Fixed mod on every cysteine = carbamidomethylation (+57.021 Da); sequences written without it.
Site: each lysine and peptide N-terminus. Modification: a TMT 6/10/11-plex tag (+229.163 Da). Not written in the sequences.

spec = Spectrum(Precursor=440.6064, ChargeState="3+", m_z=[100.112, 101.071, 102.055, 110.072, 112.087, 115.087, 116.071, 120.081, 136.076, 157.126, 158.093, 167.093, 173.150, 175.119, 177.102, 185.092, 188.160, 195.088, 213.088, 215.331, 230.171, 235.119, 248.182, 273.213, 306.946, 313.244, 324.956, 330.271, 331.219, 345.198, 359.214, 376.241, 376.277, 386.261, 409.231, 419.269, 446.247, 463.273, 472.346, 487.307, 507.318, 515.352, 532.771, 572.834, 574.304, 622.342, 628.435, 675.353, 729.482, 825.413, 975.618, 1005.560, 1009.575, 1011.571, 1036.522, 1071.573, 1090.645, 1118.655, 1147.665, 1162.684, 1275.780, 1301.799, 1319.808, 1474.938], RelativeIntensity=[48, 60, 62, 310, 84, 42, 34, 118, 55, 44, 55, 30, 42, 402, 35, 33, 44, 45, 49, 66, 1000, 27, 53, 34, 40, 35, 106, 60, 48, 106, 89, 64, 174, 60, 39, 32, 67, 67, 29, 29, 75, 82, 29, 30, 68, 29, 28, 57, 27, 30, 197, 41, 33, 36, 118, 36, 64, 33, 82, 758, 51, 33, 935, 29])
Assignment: DTQTLKR
How sure: 0.98
Also possible: none
Monoisotopic mass: 1318.7974 Da | Cleavages seen: 5 of 6 | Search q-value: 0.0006 | From protein: N-acetyltaurine hydrolase (PTER, Q96BW5) | Organism: Homo sapiens | Precursor neutral mass: 1318.797 Da | Residues whose order the peaks leave open: L5-K6
Explained peaks:
imm Q: 101.071
imm R-17: 112.087
y1-17: 158.093
y1: 175.119
tag ion: 230.171
b1: 345.198
b2: 446.247
y2-17: 515.352
b3: 574.304
y3-17: 628.435
b4: 675.353
y4-17: 729.482
y6: 975.618
precursor: 1319.808

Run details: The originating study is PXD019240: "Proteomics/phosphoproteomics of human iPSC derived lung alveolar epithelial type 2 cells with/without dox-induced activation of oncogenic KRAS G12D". The specimen is from Homo sapiens. The sample: strain: iPSC line with NKX2-1 GFP and SFTPC tdTomato reporters; material: iPSC-derived alveolar epithelial type 2 cells; genotype: doxycycline-inducible KRAS G12D in AAVS1; extract: whole proteome; tmt mix: doxycycline vs vehicle. Protein digestion was performed with trypsin. The instrument used was Q Exactive HF-X. These are deconvoluted peaks, so an ion of higher charge, the precursor included, can appear at its 1+ m/z.